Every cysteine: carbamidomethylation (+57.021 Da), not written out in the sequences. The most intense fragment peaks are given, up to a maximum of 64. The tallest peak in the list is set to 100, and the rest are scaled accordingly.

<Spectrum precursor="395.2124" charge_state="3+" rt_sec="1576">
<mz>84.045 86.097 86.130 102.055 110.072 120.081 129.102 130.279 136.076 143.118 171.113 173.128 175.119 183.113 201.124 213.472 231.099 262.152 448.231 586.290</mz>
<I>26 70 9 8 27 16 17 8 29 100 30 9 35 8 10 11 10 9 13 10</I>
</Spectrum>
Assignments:
175.119  y1
262.152  y2
448.231  y3
171.113  b2
143.118  a2
173.128  int VT-CO
183.113  int VT-H2O
201.124  int VT
231.099  int TE
84.045  immonium E-H2O
102.055  immonium E
110.072  immonium H
Possible identities:
#1 AVVTEVHWSR, probability 0.90
PTMs: none
Formula: C53H82N16O15
Monoisotopic mass: 1182.6146 Da
Intensity explained: 63%
Measured neutral mass: 1182.615 Da
Residues the ladder does not order: A1-V2, V3-H7

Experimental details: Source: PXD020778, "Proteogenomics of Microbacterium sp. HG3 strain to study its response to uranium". In terms of species, the sample is from Microbacterium sp. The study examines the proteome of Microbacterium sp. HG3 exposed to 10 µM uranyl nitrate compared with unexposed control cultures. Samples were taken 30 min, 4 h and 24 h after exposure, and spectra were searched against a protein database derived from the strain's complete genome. For digestion, trypsin was used. MS used: Q Exactive HF.